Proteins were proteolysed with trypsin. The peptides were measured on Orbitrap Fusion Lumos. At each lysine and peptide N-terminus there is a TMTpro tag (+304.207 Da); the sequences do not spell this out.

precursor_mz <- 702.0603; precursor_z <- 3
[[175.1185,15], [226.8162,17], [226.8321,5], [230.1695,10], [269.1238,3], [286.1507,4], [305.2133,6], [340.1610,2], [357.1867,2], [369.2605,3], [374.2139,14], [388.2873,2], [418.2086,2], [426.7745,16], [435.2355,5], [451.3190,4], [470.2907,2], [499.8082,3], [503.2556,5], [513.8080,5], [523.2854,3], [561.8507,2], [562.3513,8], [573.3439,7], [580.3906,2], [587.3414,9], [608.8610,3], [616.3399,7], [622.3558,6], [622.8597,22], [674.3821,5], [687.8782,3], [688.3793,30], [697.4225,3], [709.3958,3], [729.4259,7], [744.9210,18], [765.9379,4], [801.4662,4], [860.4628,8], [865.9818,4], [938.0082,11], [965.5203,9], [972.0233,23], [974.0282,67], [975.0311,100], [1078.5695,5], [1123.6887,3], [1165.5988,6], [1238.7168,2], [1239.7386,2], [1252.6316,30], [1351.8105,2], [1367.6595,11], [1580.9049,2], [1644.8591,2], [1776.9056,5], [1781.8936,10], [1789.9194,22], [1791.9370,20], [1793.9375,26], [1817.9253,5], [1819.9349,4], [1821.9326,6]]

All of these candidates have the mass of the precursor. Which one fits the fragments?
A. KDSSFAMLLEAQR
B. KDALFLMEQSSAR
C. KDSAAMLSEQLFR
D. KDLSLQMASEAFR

Choice A, KDSSFAMLLEAQR. b and y ion matches: 20 for A, 6 for B, 8 for C and 6 for D.

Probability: 99%
Fragment assignments:
  175.12 y1
  286.15 y2-NH3
  305.21 tag ion
  357.19 y3-NH3
  369.26 b1^2+
  374.21 y3
  426.77 b2^2+
  470.29 b3^2+
  503.26 y4
  513.81 b4^2+
  587.34 b5^2+
  616.34 y5
  622.86 b6^2+
  688.38 b7^2+
  729.43 y6
  744.92 b8^2+
  801.47 b9^2+
  860.46 y7
  865.98 b10^2+
  1078.57 y9
  1165.60 y10
  1252.63 y11
  1367.66 y12